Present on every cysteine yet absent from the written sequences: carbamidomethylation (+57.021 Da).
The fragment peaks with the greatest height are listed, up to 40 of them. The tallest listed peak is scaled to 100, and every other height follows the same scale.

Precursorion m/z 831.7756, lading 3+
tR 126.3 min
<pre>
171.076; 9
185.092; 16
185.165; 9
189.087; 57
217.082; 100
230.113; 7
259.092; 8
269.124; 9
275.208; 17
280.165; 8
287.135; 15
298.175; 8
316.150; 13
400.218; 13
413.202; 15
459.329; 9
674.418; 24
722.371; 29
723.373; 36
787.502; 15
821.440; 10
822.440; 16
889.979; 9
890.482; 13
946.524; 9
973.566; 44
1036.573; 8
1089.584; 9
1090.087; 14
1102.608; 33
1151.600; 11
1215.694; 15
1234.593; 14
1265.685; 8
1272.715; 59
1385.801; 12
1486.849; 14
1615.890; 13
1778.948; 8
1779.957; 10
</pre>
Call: SEVGTQLYETLGLEGEISQAIKK 99%
Chemical formula: C109H181N27O39
Theoretical neutral mass: 2492.3010 Da
Mass error: +1.6 ppm
Explained intensity: 73%
Bonds covered: 15 of 22
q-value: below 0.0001
Protein's organism: Dicentrarchus labrax
Explained peaks: 217.082 (b2) | 1272.715 (y12) | 189.087 (a2) | 973.566 (y9) | 1102.608 (y10) | 674.418 (y6) | 275.208 (y2) | 1215.694 (y11) | 787.502 (y7) | 287.135 (internal GTQ) | 1486.849 (y14) | 1090.087 (y20 2+ isotope) | 890.482 (y16 2+ isotope) | 316.150 (b3) | 400.218 (internal GTQL) | 1615.890 (y15) | 1385.801 (y13) | 1779.957 (y16 isotope) | 269.124 (internal GTQ-H2O) | 1089.584 (y20 2+) | 889.979 (y16 2+) | 459.329 (y4) | 946.524 (y17 2+) | 1778.948 (y16) | 230.113 (internal TQ)

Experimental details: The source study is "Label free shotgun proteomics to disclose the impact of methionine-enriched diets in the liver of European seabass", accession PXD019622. Species of origin: Dicentrarchus labrax. The protein sample was treated with trypsin for digestion. Spectrometer: Q Exactive.